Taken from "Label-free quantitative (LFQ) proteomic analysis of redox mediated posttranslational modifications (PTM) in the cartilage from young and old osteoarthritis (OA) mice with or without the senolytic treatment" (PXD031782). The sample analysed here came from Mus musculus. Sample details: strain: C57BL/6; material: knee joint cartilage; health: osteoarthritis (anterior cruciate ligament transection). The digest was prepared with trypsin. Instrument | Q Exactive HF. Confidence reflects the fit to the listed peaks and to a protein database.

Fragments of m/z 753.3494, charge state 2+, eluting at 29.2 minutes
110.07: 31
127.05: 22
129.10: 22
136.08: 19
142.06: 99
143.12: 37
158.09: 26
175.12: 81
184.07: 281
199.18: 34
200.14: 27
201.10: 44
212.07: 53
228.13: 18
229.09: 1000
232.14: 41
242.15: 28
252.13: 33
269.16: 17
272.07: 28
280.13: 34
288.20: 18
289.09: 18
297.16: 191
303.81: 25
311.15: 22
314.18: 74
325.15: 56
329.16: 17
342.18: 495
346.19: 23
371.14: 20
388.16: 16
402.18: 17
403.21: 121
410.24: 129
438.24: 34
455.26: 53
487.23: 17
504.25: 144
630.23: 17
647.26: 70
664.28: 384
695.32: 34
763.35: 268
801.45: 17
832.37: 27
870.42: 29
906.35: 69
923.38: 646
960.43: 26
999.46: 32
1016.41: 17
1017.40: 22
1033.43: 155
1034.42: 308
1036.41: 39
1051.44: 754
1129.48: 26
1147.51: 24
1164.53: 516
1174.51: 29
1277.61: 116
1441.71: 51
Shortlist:
1. [Carbamidomethyl]-GNLLQC[Carbamidomethyl]VC[Carbamidomethyl]TGNGR, 0.65
Observed mass: 1504.684 Da
Ions assigned:
  158.09 y1-NH3
  175.12 y1
  200.14 internal NL-CO
  201.10 a2
  212.07 b2-NH3
  228.13 internal NL
  229.09 b2
  232.14 y2
  242.15 internal LQ
  314.18 a3
  325.15 b3-NH3
  329.16 y3-NH3
  342.18 b3
  346.19 y3
  388.16 internal QC[Carbamidomethyl]V
  402.18 internal LQC[Carbamidomethyl]
  403.21 y4
  438.24 b4-NH3
  455.26 b4
  487.23 y5-NH3
  504.25 y5
  647.26 y6-NH3
  664.28 y6
  763.35 y7
  906.35 y8-NH3
  923.38 y8
  1033.43 y9-H2O
  1034.42 y9-NH3
  1051.44 y9
  1147.51 y10-NH3
  1164.53 y10
  1277.61 y11